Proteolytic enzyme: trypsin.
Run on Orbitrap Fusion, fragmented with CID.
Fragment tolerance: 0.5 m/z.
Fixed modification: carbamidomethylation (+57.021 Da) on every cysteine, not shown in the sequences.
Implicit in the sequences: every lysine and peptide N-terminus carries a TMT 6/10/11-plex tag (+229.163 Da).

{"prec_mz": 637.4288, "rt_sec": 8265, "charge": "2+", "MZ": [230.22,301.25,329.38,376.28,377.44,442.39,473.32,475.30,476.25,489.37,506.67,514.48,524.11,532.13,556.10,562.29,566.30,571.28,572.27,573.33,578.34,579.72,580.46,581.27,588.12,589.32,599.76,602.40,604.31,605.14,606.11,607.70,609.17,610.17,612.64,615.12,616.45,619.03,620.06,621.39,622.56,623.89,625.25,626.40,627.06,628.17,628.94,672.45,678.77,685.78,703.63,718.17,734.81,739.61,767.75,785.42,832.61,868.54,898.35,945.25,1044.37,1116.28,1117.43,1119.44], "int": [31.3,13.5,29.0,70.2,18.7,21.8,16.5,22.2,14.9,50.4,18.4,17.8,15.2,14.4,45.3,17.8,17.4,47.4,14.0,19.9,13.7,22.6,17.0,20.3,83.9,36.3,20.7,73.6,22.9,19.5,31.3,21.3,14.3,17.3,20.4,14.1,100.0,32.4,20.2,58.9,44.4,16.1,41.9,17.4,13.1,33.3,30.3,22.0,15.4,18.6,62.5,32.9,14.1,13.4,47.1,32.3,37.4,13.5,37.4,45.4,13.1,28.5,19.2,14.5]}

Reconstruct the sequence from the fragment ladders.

Neutral precursor mass: 1272.843 Da, from m/z 637.4288 at charge 2+.

y ladder, read from the C-terminal end, beginning with water plus a proton (19.018):
y1 376.28: +357.26 = K(+229.16)
y2 489.37: +113.09 = L/I
y3 602.40: +113.03 = L/I
y4 703.63: +101.23 = T
y5 832.61: +128.98 = E
Delta mass, final y ion to intact peptide (MH+): 441.24 = a gap, perhaps D + P, or L/I + V, after taking off the terminal +229.16

Reading from the N-terminal end, the b series starts at a proton (1.007):
b1 329.38: +328.37 = V with the terminal +229.16
b2 442.39: +113.01 = L/I
b3 571.28: +128.89 = E
b4 672.45: +101.17 = T
b5 785.42: +112.97 = L/I
From the last b ion to the whole peptide (MH+ - H2O): 470.42 = a gap, perhaps K(+229.16) + L/I

Assigned peptide VLETILK, theoretical mass 1272.842 Da. Telling L from I takes more than these masses.

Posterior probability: 99%
Marked peaks: 376.28 y(1) +K, 489.37 y(2) +L, 602.40 y(3) +I, 703.63 y(4) +T, 832.61 y(5) +E, 473.32 y(6)++ +L, 329.38 b(1) +V, 442.39 b(2) +L, 571.28 b(3) +E, 672.45 b(4) +T, 785.42 b(5) +I, 301.25 a(1), 628.17 prec-H2O++, 377.44 y(1) isotope, 572.27 b(3) isotope